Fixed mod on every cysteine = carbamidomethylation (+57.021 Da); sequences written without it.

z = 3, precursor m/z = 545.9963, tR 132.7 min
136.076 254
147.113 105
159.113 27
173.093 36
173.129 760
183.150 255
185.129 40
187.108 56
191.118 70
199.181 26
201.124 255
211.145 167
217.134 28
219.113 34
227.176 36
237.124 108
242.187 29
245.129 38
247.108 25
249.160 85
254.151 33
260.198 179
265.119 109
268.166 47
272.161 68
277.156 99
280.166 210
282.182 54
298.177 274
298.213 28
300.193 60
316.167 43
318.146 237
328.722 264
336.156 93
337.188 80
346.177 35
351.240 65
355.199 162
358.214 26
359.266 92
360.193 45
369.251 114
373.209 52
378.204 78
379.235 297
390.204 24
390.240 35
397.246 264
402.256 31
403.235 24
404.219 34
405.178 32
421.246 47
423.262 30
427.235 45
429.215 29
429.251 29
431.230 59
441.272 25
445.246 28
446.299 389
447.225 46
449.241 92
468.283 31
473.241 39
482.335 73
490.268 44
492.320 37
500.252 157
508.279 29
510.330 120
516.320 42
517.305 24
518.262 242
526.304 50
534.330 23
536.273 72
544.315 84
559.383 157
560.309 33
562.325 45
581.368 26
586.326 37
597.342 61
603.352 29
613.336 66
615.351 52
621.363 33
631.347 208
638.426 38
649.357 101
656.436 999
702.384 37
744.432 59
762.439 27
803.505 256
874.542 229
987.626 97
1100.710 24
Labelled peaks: 136.08 imm. Y, 147.11 y(1), 159.11 internal-SV-28, 173.09 internal-AT, 173.13 a(2), 183.15 internal-PI-28, 185.13 internal-LA, 187.11 internal-SV, 191.12 internal-AF-28, 199.18 internal-LL-28, 201.12 b(2), 211.15 internal-PI, 217.13 internal-FP-28, 219.11 internal-AF, 227.18 internal-LL, 237.12 internal-TY-28, 242.19 y(2)-18, 245.13 internal-FP, 247.11 internal-TY-18, 249.16 internal-YL-28, 254.15 b(3)-18, 260.20 y(2), 265.12 internal-TY, 272.16 b(3), 277.16 internal-YL, 280.17 internal-PIS-18, 282.18 internal-ISV-18, 298.18 internal-PIS, 298.21 internal-LLA, 300.19 internal-ISV, 316.17 internal-AFP, 318.15 internal-ATY-18, 328.72 y(6)^2, 336.16 internal-ATY, 355.20 b(4)-18, 358.21 internal-FPI, 359.27 y(3), 360.19 internal-TYL-18, 373.21 b(4), 378.20 internal-TYL, 390.24 internal-YLL, 397.25 internal-PISV, 402.26 y(7)^2, 429.25 internal-LAFP, 445.25 internal-FPIS, 446.30 y(4), 449.24 internal-LATY, 508.28 a(5), 510.33 internal-PISVL, 518.26 b(5)-18, 536.27 b(5), 559.38 y(5), 621.36 a(6), 631.35 b(6)-18, 638.43 y(6)-18, 649.36 b(6), 656.44 y(6), 744.43 b(7)-18, 762.44 b(7), 803.51 y(7), 874.54 y(8), 987.63 y(9), 1100.71 y(10)
Possible identities:
1. SLATYLLAFPISVLK | firm
Monoisotopic mass: 1634.9647 Da
Bonds covered: 13 of 14
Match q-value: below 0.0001
Protein match: Arginine--tRNA ligase (argS, Q8RG14)
Protein positions: 488-502
Taxon: Fusobacterium nucleatum
Precursor neutral mass: 1634.967 Da

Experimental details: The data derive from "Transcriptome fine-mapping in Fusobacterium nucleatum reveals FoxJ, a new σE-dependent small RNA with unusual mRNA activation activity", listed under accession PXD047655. organism=Fusobacterium nucleatum subsp. nucleatum ATCC 23726. Sample conditions: strain: ATCC 23726; material: cells; genome: NZ_CP028109.1. Digestion protease: trypsin. Fragment spectra were generated by HCD and measured on Orbitrap Fusion.